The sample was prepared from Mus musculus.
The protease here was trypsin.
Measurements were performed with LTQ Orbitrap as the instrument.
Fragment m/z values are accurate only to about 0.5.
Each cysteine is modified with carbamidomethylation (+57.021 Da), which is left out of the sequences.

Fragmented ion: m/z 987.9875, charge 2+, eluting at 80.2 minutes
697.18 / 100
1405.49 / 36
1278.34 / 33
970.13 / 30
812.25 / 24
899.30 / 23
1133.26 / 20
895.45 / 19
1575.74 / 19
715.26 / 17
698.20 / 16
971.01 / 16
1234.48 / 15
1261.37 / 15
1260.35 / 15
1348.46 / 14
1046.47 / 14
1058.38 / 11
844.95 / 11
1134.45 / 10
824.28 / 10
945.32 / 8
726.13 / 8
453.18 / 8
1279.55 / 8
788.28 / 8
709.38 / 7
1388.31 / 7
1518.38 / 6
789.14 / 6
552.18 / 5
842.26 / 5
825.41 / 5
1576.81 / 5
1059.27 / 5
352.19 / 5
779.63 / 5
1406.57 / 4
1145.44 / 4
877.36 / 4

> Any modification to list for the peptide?
Yes. Reportable: a heavy SILAC label on R20.

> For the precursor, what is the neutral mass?
Using (m/z − 1.00728) × 2, the mass is 1973.960 Da.

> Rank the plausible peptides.
GQTLGLGNTSFSDPFTGGGR[+6.0201]
Match confidence: 99%

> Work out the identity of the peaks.
352.19,y4
453.18,y5
697.18,y7
812.25,y8
899.30,y9
1046.47,y10
1133.26,y11
1234.48,y12
1348.46,y13
1405.49,y14
1575.74,y16
788.28,y16(2+)
844.95,y17(2+)
895.45,y18(2+)
842.26,b9
1278.34,b13
1388.31,y14-17
552.18,b6-18
824.28,b9-18
1058.38,b11-18
1145.44,b12-18
1260.35,b13-18
1261.37,b13-17
698.20,y7 iso1
1134.45,y11 iso1
1406.57,y14 iso1
1576.81,y16 iso1

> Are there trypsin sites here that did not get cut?
No missed sites.

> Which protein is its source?
Phospholipase A-2-activating protein (Plaa, P27612), residues 457 to 476.

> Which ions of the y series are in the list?
y4, y5, y7, y8, y9, y10, y11, y12, y13, y14, y16, y17 and y18.